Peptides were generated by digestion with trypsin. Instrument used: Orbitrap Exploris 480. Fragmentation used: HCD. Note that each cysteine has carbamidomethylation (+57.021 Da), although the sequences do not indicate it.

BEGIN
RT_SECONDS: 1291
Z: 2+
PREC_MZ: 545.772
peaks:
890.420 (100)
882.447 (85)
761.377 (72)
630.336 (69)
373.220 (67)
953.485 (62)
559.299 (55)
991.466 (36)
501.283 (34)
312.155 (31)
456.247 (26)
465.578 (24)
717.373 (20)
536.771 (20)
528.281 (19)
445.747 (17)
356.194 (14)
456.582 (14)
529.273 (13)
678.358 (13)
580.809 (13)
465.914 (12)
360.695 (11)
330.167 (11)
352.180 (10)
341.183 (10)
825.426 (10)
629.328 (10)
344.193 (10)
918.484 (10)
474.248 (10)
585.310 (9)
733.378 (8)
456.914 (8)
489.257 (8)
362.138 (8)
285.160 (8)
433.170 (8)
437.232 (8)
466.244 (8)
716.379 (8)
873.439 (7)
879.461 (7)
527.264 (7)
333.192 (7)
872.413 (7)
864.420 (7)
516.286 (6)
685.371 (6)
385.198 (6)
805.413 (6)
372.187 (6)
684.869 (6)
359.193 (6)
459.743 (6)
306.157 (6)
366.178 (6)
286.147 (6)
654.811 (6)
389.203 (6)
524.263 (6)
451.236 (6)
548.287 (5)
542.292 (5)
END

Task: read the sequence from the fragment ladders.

The precursor at m/z 545.772 with charge 2+ has a neutral mass of 1089.529 Da.

y ladder, starting at 19.018 for water plus a proton, read from the C-terminus:
y 373.220: +354.202 = residues not identified by this step
y 559.299: +186.079 = W
y 630.336: +71.037 = A
y 761.377: +131.041 = M
y 890.420: +129.043 = E
y 991.466: +101.046 = T
The last y ion falls 99.07 short of MH+, which corresponds to V

Partial sequence: VTEMAW<354.202>.

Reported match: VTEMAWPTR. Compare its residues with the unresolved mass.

354.202 = PTR (calculated 354.202)
Total: 1089.528 Da calculated, 1089.529 Da from the precursor.

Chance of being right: 0.99
Fragment assignments: 312.16 b3-H2O; 330.17 b3; 356.19 y3-NH3; 362.14 internal TEM; 372.19 y6-H2O++; 373.22 y3; 536.77 parent-H2O++; 559.30 y4; 630.34 y5; 761.38 y6; 872.41 y7-H2O; 890.42 y7; 991.47 y8